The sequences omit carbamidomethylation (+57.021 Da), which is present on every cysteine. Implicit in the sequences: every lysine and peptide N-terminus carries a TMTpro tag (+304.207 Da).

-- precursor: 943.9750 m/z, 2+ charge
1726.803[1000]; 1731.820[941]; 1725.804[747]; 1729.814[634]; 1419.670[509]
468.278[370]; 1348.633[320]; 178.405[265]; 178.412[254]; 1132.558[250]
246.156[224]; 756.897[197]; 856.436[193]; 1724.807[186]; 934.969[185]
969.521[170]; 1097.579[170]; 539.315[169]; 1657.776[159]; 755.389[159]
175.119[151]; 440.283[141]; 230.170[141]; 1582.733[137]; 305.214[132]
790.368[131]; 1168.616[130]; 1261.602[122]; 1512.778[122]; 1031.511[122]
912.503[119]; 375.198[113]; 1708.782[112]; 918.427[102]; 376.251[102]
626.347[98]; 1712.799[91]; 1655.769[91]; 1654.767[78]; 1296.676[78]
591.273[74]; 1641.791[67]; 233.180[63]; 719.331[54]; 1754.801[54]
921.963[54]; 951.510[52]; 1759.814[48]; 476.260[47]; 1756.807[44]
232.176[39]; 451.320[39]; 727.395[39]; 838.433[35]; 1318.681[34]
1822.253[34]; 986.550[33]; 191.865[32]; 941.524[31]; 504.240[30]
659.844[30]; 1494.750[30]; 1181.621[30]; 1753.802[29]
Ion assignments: 175.119 is y1, 246.156 is y2, 305.214 is tag ion, 375.198 is y3, 440.283 is a1, 468.278 is b1, 504.240 is y4, 539.315 is b2, 591.273 is y5, 626.347 is b3, 719.331 is y6, 727.395 is a4, 755.389 is b4, 790.368 is y7, 838.433 is b5-H2O, 856.436 is b5, 918.427 is y8, 934.969 is p-H2O²⁺, 941.524 is a6, 951.510 is b6-H2O, 969.521 is b6, 1031.511 is y9, 1097.579 is b7, 1132.558 is y10, 1168.616 is b8, 1261.602 is y11, 1296.676 is b9, 1348.633 is y12, 1419.670 is y13, 1494.750 is b11-H2O, 1641.791 is b12
Top hit: YASETLQAQSEEAR
Est. probability: 0.99
Alternatives: none found
Calculated mass: 1885.9342 Da
Precursor error: +0.6 ppm
Species: Homo sapiens
Residues whose order the peaks leave open: none

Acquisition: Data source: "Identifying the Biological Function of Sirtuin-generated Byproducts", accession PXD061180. The material is from Homo sapiens. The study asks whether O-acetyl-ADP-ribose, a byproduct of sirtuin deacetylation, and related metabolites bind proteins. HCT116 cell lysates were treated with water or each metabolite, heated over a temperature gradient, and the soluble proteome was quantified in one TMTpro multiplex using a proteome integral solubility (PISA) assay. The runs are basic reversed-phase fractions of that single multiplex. Recorded for this sample: strain: HCT116; material: cell lysate; extract: soluble fraction after 48-58 °C heat gradient; multiplexed treatments: water control, O-acetyl-ADP-ribose, ADP-ribose, nicotinamide, NAD, AMP (1 mM each). The digest was prepared with trypsin. Spectra from Orbitrap Fusion Lumos, fragmentation method HCD.